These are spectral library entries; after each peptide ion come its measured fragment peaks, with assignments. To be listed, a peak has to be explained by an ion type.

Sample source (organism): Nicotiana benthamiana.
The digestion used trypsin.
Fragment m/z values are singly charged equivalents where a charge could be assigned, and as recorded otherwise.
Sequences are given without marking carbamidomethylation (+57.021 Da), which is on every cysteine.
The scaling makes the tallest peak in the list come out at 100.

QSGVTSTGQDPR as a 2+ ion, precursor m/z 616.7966
101.071 5 a1
112.087 2 imm. R-NH3
175.119 7 y1
188.103 4 a2
198.087 3 b2-H2O
199.071 2 b2-NH3
216.098 9 b2
255.144 2 y2-NH3
258.145 1 internal GVT
272.172 100 y2
273.120 4 b3
354.178 4 b4-H2O
355.161 5 b4-NH3
456.209 8 b5-NH3
515.254 2 y4
572.279 4 y5
673.326 9 y6
760.357 19 y7
861.406 33 y8
943.410 24 b10-H2O
960.480 1 y9
1017.497 10 y10
1104.525 3 y11
Certainty: confident

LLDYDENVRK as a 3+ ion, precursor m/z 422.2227
102.055 10 imm. E
129.102 43 y1-H2O
130.086 18 y1-NH3
136.076 38 imm. Y
147.113 43 y1
199.180 70 a2
227.175 15 b2
303.214 6 y2
394.124 6 internal DYD
516.325 17 y4
627.357 7 y5-H2O
645.366 36 y5
743.369 6 y6-NH3
760.393 74 y6
923.456 68 y7
1038.484 100 y8
1151.567 37 y9
Certainty: confident